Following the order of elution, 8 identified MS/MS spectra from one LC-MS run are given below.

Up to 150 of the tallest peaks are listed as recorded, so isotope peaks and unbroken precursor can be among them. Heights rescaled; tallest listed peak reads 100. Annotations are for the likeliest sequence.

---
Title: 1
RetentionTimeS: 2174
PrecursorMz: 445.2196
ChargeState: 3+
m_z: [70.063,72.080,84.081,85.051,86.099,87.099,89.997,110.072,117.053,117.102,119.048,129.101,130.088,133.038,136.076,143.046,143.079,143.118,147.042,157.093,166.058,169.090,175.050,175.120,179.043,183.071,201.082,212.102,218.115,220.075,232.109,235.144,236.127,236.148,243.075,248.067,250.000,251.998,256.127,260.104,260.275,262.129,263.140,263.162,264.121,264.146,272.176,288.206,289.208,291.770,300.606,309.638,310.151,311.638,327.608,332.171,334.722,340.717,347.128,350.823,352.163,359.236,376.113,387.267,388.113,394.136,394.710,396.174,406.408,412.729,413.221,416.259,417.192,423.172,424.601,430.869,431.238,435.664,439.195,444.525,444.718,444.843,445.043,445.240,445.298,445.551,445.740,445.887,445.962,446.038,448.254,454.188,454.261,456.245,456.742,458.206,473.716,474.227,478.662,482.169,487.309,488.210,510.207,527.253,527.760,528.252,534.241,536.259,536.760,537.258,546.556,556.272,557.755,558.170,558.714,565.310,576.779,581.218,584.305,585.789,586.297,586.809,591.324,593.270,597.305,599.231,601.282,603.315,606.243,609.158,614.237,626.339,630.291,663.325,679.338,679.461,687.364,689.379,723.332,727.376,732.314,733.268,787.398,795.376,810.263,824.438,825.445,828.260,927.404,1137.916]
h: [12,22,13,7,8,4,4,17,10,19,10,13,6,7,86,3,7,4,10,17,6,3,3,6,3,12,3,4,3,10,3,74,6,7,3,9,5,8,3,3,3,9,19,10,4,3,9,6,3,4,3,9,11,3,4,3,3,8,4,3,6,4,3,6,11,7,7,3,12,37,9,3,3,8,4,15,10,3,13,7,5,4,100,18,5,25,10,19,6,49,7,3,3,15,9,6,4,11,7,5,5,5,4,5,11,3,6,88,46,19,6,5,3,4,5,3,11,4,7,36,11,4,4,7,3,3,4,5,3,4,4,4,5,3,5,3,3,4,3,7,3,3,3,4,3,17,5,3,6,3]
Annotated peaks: 448.254 y4, 824.438 y8, 412.729 y8²⁺, 456.245 y9²⁺ +S, 536.259 y10²⁺ +C(+57.02), 585.789 y11²⁺ +V, 263.140 b2 +YV, 423.172 b3 +C(+57.02), 510.207 b4 +S, 129.101 y1-H2O, 130.088 y1-NH3, 431.238 y4-NH3, 527.253 y10-H2O²⁺, 576.779 y11-H2O²⁺, 235.144 a2, 70.063 immonium P, 72.080 immonium V, 84.081 immonium K-NH3, 86.099 immonium L/I, 110.072 immonium H, 136.076 immonium Y, 236.148 a2+i, 264.146 b2+i, 456.742 y9²⁺+i, 536.760 y10²⁺+i, 537.258 y10²⁺+2i, 825.445 y8+i
Peptide: YVC(+57.02)SPHAALGMK, probability 0.90
Theoretical neutral mass: 1332.6319 Da | Precursor mass error: +3.8 ppm | Share of listed intensity explained: 41% | Source protein: Halocyanin (hcp5, I3R6L9) | Taxon: Haloferax mediterranei

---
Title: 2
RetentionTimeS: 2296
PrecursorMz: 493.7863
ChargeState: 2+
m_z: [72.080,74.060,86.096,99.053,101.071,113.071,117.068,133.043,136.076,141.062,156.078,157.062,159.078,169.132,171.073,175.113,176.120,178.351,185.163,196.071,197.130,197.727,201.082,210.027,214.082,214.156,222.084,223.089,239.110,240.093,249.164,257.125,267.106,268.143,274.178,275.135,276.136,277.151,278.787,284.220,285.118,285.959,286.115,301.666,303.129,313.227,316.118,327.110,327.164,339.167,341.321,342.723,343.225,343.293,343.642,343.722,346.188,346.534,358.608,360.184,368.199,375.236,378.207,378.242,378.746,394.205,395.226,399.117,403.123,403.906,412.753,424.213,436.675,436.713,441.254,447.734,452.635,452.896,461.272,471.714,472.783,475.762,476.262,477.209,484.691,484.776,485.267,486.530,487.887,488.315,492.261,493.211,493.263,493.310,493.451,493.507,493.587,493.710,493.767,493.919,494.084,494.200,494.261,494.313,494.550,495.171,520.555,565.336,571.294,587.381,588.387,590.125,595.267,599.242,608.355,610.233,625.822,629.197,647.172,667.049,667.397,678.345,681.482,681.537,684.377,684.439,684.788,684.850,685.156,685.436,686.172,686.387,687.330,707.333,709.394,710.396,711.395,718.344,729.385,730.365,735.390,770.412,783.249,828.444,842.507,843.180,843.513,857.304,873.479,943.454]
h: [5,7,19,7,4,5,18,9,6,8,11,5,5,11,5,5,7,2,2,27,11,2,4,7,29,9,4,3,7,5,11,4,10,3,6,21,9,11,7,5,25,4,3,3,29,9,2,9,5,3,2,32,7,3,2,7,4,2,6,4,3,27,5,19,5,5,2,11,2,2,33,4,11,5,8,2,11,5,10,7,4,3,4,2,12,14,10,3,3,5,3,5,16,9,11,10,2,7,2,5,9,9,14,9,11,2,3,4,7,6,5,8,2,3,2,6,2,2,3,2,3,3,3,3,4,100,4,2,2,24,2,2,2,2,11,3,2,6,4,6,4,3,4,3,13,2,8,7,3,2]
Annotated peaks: 375.236 y3 +TVR, 488.315 y4 +L, 587.381 y5 +V, 684.439 y6 +P, 342.723 y6²⁺, 378.242 y7²⁺ +A, 842.507 y8 +S, 303.129 b4, 412.753 y8-H2O²⁺, 214.082 b3-H2O, 285.118 b4-H2O, 117.068 a2, 275.135 a4, 484.776 precursor-H2O²⁺, 485.267 precursor-NH3²⁺, 159.078 internal SA, 169.132 internal PV-CO, 197.130 internal PV, 72.080 immonium V, 74.060 immonium T, 86.096 immonium L/I, 276.136 a4+i, 343.225 y6²⁺+i, 378.746 y7²⁺+i, 843.513 y8+i
Peptide: GSSAPVLTVR, probability 0.99
Theoretical neutral mass: 985.5556 Da | Precursor mass error: +2.4 ppm | Share of listed intensity explained: 41% | Source protein: Stress response protein (usp, I3R3W1) | Taxon: Haloferax mediterranei

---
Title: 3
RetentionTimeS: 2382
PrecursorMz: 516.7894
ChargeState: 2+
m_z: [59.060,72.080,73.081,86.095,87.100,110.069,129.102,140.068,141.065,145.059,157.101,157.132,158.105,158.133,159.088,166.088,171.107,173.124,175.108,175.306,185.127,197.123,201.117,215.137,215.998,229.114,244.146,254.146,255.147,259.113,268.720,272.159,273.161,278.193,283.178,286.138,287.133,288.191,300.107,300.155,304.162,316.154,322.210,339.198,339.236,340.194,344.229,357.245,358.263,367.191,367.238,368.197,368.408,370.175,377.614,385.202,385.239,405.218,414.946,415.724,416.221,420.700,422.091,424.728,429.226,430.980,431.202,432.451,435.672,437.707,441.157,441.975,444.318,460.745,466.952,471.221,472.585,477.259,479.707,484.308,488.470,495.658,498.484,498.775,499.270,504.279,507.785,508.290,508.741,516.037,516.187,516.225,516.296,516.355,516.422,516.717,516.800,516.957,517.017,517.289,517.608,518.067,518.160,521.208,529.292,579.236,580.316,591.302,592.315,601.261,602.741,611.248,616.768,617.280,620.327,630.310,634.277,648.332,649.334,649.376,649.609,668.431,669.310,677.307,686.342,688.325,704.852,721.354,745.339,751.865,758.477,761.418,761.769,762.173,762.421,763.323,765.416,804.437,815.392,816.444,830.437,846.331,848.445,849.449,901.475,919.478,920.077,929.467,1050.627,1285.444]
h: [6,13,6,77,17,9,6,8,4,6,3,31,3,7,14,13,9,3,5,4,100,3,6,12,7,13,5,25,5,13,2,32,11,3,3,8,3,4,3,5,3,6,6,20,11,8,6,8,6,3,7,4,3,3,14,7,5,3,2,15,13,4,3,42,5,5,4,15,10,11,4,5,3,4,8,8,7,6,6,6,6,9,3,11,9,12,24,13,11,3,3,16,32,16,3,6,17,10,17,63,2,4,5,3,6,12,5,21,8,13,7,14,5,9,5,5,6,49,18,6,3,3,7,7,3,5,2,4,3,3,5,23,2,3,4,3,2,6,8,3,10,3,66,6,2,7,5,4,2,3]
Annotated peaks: 304.162 y2 +ER, 504.279 y4 +VT, 591.302 y5 +S, 648.332 y6 +G, 761.418 y7 +L, 848.445 y8 +S, 424.728 y8²⁺, 919.478 y9 +A, 185.127 b2 +LA, 272.159 b3 +S, 385.239 b4 +L, 529.292 b6 +GS, 287.133 y2-NH3, 630.310 y6-H2O, 316.154 y6-NH3²⁺, 830.437 y8-H2O, 415.724 y8-H2O²⁺, 901.475 y9-H2O, 254.146 b3-H2O, 367.238 b4-H2O, 157.132 a2, 357.245 a4, 507.785 precursor-H2O²⁺, 145.059 internal GS, 72.080 immonium V, 86.095 immonium L/I, 87.100 immonium L/I+i, 255.147 b3-H2O+i, 273.161 b3+i, 508.290 precursor-H2O²⁺+i, 649.334 y6+i, 762.421 y7+i, 849.449 y8+i
Peptide: LASLGSVTER, probability 0.99
Theoretical neutral mass: 1031.5611 Da | Precursor mass error: +3.0 ppm | Share of listed intensity explained: 45% | Source protein: Universal stress protein (usp26, I3R3K0) | Taxon: Haloferax mediterranei

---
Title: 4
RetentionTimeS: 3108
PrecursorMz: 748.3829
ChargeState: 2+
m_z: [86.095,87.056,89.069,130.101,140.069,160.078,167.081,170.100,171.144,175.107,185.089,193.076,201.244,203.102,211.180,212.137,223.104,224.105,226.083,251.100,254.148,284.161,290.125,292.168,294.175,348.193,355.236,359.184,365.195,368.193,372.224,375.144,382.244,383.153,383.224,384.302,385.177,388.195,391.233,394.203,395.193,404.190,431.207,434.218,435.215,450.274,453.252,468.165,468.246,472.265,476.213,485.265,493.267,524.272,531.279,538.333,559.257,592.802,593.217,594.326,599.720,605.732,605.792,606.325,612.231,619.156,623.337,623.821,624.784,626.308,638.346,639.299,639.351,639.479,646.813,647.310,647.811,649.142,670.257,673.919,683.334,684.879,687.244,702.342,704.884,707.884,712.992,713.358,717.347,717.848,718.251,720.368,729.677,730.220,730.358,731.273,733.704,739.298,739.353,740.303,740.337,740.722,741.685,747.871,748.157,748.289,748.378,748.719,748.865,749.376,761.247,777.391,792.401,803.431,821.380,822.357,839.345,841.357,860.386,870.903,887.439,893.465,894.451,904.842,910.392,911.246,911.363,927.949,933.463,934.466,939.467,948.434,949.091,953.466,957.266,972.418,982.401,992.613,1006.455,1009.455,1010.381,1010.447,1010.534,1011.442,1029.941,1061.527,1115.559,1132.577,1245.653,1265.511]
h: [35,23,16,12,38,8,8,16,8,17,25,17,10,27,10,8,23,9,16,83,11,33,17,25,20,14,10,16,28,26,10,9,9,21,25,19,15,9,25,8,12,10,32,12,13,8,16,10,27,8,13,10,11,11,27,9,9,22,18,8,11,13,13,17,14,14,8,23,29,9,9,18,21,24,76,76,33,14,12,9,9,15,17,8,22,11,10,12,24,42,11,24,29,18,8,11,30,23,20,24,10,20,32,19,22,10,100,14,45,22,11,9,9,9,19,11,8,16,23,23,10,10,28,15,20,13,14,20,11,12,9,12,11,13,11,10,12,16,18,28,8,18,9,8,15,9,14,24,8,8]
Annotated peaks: 391.233 y3 +PFK, 606.325 y6 +GTG, 720.368 y7 +N, 933.463 y9 +NV, 1061.527 y10 +Q, 531.279 y10²⁺, 1132.577 y11 +A, 1245.653 y12 +I, 623.337 y12²⁺, 251.100 b2 +SY, 1115.559 y11-NH3, 223.104 a2, 748.378 precursor²⁺, 86.095 immonium L/I, 87.056 immonium N, 934.466 y9+i
Peptide: SYIAQNVNGTGPFK, probability 0.90
Theoretical neutral mass: 1494.7467 Da | Precursor mass error: +3.0 ppm | Share of listed intensity explained: 16% | Source protein: ABC-type dipeptide/oligopeptide/nickel transport system, substrate binding protein (dppA, I3R7C1) | Taxon: Haloferax mediterranei

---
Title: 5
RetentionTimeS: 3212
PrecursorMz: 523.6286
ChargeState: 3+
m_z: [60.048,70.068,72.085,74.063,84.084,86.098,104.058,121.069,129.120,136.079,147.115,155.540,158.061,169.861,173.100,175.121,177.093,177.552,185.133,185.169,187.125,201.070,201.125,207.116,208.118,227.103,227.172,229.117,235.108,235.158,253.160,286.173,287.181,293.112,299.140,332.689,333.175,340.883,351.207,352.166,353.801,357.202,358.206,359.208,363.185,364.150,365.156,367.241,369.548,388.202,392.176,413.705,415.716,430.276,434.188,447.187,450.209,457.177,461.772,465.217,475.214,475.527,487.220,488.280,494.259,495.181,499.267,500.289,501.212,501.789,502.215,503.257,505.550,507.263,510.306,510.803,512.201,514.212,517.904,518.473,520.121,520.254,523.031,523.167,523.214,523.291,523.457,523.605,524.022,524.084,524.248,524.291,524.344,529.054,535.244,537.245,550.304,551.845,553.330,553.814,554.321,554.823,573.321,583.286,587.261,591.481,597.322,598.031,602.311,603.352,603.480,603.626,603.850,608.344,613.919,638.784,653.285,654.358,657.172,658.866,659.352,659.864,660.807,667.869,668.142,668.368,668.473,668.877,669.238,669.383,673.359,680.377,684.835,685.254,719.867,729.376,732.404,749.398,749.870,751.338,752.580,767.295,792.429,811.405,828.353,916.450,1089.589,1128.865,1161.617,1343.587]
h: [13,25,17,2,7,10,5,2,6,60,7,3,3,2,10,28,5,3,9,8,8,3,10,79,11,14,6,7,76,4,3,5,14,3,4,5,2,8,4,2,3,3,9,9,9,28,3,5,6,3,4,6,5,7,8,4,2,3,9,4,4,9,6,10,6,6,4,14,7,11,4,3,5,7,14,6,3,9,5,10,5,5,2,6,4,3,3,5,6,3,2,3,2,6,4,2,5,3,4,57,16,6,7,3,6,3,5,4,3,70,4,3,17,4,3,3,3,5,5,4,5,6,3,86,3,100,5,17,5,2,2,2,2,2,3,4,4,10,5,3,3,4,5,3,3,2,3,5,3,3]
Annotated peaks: 175.121 y1 +R, 461.772 y8²⁺, 510.306 y9²⁺ +P, 553.814 y10²⁺ +S, 603.352 y11²⁺ +V, 667.869 y12²⁺ +E, 749.398 y13²⁺ +Y, 235.108 b2 +AY, 364.150 b3 +E, 507.263 b9²⁺, 792.429 y7-NH3, 501.789 y9-NH3²⁺, 1089.589 y10-NH3, 658.866 y12-H2O²⁺, 659.352 y12-NH3²⁺, 207.116 a2, 229.117 internal EV, 293.112 internal YE, 367.241 internal PLR, 392.176 internal YEV, 86.098 immonium L/I, 208.118 a2+i, 365.156 b3+i, 510.803 y9²⁺+i, 554.321 y10²⁺+i, 554.823 y10²⁺+2i, 603.850 y11²⁺+i, 668.368 y12²⁺+i
Peptide: AYEVSPLRPLGPNR, probability 0.90
Theoretical neutral mass: 1567.8471 Da | Precursor mass error: +10.8 ppm | Share of listed intensity explained: 49% | Source protein: Magnesium chelatase (HFX_1268, I3R421) | Taxon: Haloferax mediterranei

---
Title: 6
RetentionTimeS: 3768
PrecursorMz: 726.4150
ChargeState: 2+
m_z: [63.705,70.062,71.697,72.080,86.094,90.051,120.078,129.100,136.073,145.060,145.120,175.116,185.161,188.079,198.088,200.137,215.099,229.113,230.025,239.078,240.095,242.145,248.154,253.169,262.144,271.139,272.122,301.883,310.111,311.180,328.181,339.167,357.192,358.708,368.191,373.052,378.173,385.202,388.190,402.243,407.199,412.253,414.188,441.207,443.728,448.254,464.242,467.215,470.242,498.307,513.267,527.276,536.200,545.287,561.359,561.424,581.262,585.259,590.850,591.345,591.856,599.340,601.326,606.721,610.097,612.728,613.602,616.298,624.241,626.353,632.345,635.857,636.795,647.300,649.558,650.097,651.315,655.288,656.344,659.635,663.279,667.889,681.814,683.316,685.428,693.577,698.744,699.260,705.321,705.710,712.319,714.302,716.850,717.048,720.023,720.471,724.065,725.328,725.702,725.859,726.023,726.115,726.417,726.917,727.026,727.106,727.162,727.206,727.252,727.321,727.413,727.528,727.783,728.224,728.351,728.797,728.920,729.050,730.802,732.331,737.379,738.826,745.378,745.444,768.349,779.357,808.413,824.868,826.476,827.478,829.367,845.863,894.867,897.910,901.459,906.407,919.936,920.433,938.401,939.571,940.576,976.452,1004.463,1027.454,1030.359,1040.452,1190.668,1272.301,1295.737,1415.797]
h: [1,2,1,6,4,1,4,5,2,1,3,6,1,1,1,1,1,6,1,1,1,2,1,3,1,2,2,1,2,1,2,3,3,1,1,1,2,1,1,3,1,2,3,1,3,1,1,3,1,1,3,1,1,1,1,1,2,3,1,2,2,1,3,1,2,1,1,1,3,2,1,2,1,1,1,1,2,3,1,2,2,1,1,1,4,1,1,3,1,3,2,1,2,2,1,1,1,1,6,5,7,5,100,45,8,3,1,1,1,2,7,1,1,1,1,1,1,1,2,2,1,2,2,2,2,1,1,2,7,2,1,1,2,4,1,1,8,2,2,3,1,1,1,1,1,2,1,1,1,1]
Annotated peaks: 175.116 y1 +R, 601.326 y5, 826.476 y7 +PK, 939.571 y8 +L, 590.850 y10²⁺ +LQ, 1295.737 y11 +D, 272.122 b3 +GVD, 385.202 b4 +L, 513.267 b5 +Q, 626.353 b6 +L, 1190.668 b11, 129.100 a2, 726.417 precursor²⁺, 70.062 immonium P, 72.080 immonium V, 86.094 immonium L/I, 726.917 precursor²⁺+i, 827.478 y7+i, 940.576 y8+i
Peptide: GVDLQLPKPIESR, probability 0.99
Theoretical neutral mass: 1450.8144 Da | Precursor mass error: +0.7 ppm | Share of listed intensity explained: 45% | Source protein: Dimethyl sulfoxide reductase (dmsA, I3R6N6) | Taxon: Haloferax mediterranei

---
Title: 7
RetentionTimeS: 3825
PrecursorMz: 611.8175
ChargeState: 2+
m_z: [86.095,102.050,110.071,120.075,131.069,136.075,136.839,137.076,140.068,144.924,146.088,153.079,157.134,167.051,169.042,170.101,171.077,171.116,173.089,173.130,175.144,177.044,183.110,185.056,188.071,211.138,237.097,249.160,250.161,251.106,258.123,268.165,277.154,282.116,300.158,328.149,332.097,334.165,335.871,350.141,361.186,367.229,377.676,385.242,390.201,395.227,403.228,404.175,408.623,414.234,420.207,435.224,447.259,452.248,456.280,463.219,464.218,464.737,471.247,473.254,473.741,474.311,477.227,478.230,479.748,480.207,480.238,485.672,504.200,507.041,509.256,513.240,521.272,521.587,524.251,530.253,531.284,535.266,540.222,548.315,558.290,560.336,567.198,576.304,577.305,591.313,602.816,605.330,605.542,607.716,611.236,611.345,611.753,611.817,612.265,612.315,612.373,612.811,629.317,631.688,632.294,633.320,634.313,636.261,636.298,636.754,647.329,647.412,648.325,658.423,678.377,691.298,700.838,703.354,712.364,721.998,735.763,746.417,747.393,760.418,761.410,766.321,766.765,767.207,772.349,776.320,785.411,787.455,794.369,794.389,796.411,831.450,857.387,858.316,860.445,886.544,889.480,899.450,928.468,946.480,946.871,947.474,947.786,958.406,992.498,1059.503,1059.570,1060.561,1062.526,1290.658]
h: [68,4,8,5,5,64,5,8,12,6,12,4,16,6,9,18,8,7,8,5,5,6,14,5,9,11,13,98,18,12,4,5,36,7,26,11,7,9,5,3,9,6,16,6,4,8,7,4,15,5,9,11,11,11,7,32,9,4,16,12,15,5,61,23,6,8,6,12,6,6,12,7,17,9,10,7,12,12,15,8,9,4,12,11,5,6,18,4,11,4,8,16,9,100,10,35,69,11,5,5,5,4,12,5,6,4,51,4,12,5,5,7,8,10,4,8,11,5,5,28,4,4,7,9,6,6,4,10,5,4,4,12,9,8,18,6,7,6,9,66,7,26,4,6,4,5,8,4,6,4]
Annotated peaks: 420.207 y3 +MNR, 477.227 y4 +G, 647.329 y6 +GI, 760.418 y7 +L, 946.480 y9 +GE, 473.741 y9²⁺, 1059.570 y10 +L, 277.154 b2 +YL, 463.219 b4 +GE, 576.304 b5 +L, 633.320 b6 +G, 746.417 b7 +I, 928.468 y9-H2O, 464.737 y9-H2O²⁺, 521.272 y10-H2O²⁺, 558.290 b5-H2O, 785.411 b8-H2O, 249.160 a2, 435.224 a4, 605.330 a6, 602.816 precursor-H2O²⁺, 611.817 precursor²⁺, 300.158 internal LGE, 86.095 immonium L/I, 136.075 immonium Y, 137.076 immonium Y+i, 250.161 a2+i, 478.230 y4+i, 577.305 b5+i, 612.315 precursor²⁺+i, 612.811 precursor²⁺+2i
Peptide: YLGELGIGMNR, probability 0.99
Theoretical neutral mass: 1221.6176 Da | Precursor mass error: +2.3 ppm | Share of listed intensity explained: 46% | Source protein: Aminopeptidase (pepB, I3R178) | Taxon: Haloferax mediterranei

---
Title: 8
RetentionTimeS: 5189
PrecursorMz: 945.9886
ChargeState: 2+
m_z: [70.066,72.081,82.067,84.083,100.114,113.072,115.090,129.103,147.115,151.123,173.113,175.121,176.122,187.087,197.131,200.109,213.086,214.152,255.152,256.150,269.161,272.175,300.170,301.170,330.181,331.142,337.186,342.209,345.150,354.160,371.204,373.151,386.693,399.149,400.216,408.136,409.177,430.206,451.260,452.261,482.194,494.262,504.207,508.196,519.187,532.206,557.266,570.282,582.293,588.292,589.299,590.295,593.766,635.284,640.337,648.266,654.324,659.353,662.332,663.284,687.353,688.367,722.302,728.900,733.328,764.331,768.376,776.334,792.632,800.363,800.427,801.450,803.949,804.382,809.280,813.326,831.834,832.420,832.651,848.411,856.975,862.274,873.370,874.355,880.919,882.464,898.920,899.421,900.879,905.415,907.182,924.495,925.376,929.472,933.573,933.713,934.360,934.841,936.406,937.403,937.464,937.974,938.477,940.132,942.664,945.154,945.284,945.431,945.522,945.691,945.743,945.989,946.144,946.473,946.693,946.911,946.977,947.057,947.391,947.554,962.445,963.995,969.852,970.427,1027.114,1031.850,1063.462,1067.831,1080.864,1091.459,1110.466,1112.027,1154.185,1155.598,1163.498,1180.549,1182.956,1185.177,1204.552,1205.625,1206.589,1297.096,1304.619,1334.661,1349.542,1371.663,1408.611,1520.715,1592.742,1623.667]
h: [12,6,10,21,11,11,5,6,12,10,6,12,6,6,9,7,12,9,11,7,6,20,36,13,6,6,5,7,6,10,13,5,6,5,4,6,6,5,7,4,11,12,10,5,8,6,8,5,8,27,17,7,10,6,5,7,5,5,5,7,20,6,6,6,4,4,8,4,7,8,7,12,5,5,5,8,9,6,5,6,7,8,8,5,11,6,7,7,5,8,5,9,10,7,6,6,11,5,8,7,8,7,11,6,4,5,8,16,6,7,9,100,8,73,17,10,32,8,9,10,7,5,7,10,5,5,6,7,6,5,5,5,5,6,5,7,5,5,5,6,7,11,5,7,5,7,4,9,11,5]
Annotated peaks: 147.115 y1 +K, 588.292 y6, 687.353 y7 +V, 800.427 y8 +I, 929.472 y9 +E, 1205.625 y11 +YL, 1334.661 y12 +E, 1520.715 y14 +GE, 300.170 b2 +WL, 371.204 b3 +A, 557.266 b5 +GE, 962.445 b8 +EYL, 1204.552 b10 +EI, 570.282 y6-H2O, 272.175 a2, 937.464 precursor-NH3²⁺, 70.066 immonium P, 72.081 immonium V, 589.299 y6+i, 937.974 precursor-NH3²⁺+i, 938.477 precursor-NH3²⁺+2i
Peptide: WLAGEEYLEIVGPEGTK, probability 0.90
Theoretical neutral mass: 1889.9411 Da | Precursor mass error: +11.4 ppm | Share of listed intensity explained: 18% | Source protein: MBL fold metallo-hydrolase (elaC, I3R891) | Taxon: Haloferax mediterranei

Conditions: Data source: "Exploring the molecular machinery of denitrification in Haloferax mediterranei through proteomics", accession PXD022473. Species sampled: Haloferax mediterranei ATCC 33500. Sample conditions: strain: R-4 (ATCC 33500); material: membrane fraction (detergent micelles); genotype: wild type; treatment: anaerobic with 50 mM nitrate (denitrifying); time: 6 days anaerobic incubation; medium: 20% salt water with 0.5% yeast extract; extract: Triton X-100 solubilised membrane proteins; method: reversed-phase peptide LC, positive ESI QTOF, Auto MS/MS. Digestion was done with trypsin. Fragmentation: CID.